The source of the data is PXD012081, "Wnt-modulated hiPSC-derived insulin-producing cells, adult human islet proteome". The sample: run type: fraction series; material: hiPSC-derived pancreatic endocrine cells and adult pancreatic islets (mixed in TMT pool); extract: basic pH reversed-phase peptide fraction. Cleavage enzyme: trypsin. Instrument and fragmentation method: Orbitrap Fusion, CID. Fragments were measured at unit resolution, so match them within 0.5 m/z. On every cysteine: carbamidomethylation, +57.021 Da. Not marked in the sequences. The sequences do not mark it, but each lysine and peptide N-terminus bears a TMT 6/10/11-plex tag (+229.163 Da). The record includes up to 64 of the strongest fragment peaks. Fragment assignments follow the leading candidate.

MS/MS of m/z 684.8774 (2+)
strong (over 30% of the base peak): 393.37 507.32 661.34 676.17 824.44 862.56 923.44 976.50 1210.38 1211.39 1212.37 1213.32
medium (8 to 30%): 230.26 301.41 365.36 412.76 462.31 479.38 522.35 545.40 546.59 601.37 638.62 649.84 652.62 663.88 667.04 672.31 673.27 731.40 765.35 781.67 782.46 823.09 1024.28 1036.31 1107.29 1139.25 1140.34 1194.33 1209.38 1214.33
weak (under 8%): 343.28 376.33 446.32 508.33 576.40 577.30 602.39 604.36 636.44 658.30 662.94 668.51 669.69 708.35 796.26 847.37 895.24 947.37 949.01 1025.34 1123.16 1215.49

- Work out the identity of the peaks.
  446.32 (y4+), 545.40 (y5+ +V), 708.35 (y6+ +Y), 765.35 (y7+ +G), 862.56 (y8+ +P), 976.50 (y9+ +N), 393.37 (b1+ +Y), 507.32 (b2+ +N), 604.36 (b3+ +P), 661.34 (b4+ +G), 824.44 (b5+ +Y), 923.44 (b6+ +V), 365.36 (a1+), 479.38 (a2+), 576.40 (a3+), 676.17 (p-H2O++), 508.33 (b2+ isotope)

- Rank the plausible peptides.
  YNPGYVLASR (confidence 0.99)

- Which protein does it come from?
  5'-3' exoribonuclease 1 (XRN1, Q8IZH2), residues 911 to 920.

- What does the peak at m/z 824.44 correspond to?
  The peak at m/z 824.44 is assigned to b5+, which represents the first 5 residues (YNPGY), charge 1+.

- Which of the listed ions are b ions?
  b1, b2, b3, b4, b5 and b6.

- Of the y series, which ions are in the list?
  y4, y5, y6, y7, y8 and y9.